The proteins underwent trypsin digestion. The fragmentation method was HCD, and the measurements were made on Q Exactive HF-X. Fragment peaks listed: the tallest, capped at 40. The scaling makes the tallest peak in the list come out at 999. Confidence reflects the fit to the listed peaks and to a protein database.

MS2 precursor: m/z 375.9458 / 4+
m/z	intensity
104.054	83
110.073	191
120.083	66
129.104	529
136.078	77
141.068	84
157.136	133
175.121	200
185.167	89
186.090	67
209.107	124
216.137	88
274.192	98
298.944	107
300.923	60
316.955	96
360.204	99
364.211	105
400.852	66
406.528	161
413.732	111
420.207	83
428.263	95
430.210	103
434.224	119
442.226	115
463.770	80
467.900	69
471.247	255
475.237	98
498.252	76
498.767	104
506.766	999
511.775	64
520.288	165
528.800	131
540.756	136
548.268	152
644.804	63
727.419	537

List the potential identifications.
VLAHMTGDKNMQR [high, 99%]

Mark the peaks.
175.121 y1
434.224 y3
548.268 y4
475.237 y8(2+)
540.756 y9(2+)
406.528 y10(3+)
644.804 y11(2+)
430.210 y11(3+)
467.900 y12(3+)
185.167 a2
104.054 immonium M
110.073 immonium H

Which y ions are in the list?
y1, y3, y4, y8, y9, y10, y11 and y12.